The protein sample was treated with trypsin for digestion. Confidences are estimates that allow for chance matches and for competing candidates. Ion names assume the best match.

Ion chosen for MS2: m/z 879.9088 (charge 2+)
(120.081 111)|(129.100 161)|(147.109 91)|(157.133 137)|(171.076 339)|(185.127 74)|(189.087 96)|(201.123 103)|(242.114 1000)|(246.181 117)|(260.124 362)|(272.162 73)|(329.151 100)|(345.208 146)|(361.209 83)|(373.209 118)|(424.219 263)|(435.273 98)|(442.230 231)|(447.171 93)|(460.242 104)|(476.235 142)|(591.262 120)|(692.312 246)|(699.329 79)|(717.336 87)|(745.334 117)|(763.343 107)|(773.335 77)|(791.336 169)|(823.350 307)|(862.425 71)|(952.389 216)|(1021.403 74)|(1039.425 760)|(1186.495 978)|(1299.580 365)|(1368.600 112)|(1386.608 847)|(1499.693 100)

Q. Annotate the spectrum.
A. 246.181 [y2 +VK]; 361.209 [y3 +D]; 476.235 [y4 +D]; 591.262 [y5 +D]; 692.312 [y6 +T]; 823.350 [y7 +M]; 952.389 [y8 +E]; 1039.425 [y9 +S]; 1186.495 [y10 +F]; 1299.580 [y11 +L]; 1386.608 [y12 +S]; 1499.693 [y13 +I]; 189.087 [b2 +ST]; 260.124 [b3 +A]; 373.209 [b4 +I]; 460.242 [b5 +S]; 1368.600 [y12-H2O]; 171.076 [b2-H2O]; 242.114 [b3-H2O]; 442.230 [b5-H2O]; 157.133 [AI-CO internal]; 185.127 [AI internal]; 201.123 [IS internal]; 272.162 [AIS internal]; 120.081 [imm F]

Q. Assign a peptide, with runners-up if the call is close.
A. {"STAISLFSEMTDDDVK": "99%"}

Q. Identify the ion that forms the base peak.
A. m/z 242.114 is due to b3-H2O, that is, the first 3 residues (STA), charge 1+ after loss of water.